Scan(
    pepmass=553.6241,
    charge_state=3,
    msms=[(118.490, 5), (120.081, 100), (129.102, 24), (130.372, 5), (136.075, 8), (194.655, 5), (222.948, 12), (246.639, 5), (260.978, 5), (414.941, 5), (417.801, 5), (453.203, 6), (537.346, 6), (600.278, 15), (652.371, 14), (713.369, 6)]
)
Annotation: [(120.081, "Imm-F"), (129.102, "y1-H2O"), (136.075, "Imm-Y"), (453.203, "b4"), (537.346, "y4"), (600.278, "b5"), (652.371, "y5"), (713.369, "b6")]
Rank 1: DSIHFLFFDYKVK, probability 90%
Elemental formula: C82H115N17O20
Calculated monoisotopic mass: 1657.8504 Da
Mass error: +0.0 ppm
Intensity explained: 79%
Backbone bonds with an ion: 5 of 12
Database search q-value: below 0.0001
Taxon: Nitrososphaera viennensis

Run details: Derived from Nitrososphaera viennensis EN76. Recorded for this sample: strain: EN76; material: cells; treatment: copper limitation (TETA chelator); time: 13 days; extract: TRIzol protein extract. Enzyme used for proteolysis: trypsin. Instrument for these spectra: Q Exactive Plus. Charge deconvolution was applied to those fragments whose charge was readable.